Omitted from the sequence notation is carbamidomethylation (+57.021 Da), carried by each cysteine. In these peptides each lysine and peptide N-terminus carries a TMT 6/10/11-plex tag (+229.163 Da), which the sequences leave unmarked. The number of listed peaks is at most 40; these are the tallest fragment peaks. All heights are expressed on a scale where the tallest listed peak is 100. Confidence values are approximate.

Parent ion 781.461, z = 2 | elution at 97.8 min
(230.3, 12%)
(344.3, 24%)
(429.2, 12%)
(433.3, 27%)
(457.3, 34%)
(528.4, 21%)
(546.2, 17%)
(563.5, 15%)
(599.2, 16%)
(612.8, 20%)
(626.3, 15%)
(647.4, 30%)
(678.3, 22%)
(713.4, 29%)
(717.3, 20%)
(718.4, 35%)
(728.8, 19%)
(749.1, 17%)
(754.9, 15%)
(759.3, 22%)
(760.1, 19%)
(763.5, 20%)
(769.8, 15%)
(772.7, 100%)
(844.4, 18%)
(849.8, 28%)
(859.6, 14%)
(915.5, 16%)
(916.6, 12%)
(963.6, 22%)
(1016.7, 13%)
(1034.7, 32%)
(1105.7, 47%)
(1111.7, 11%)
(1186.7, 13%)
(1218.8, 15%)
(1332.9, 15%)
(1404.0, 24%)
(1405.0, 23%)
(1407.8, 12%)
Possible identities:
1) NIAANMATLGK (99%)
Mods: only the fixed ones | Molecular formula: C62[13C]8H122N16[15N]2O19S | Explained intensity: 61% | Bonds covered: 10 of 10 | Neutral mass: 1560.907 Da | Stretches of unproven order: none
Ions assigned: 433.3 = y2+ | 546.2 = y3+ | 647.4 = y4+ | 718.4 = y5+ | 963.6 = y7+ | 1034.7 = y8+ | 1105.7 = y9+ | 1218.8 = y10+ | 344.3 = b1+ | 457.3 = b2+ | 599.2 = b4+ | 713.4 = b5+ | 844.4 = b6+ | 915.5 = b7+ | 1016.7 = b8+ | 1186.7 = b10+ | 1111.7 = b9-H2O+ | 429.2 = a2+ | 528.4 = b3+ or y3-H2O+ | 772.7 = prec-H2O++ | 916.6 = b7+ isotope

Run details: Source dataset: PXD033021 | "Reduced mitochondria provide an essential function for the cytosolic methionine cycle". Material from Paratrimastix pyriformis was analysed. Conditions of this sample: material: cells; tmt channels: differential centrifugation subcellular fractions (LOPIT). Digestion of the proteins employed trypsin. The mass spectrometer used was Orbitrap Fusion, with CID as the fragmentation method. Expect fragment mass errors of up to 0.5 m/z.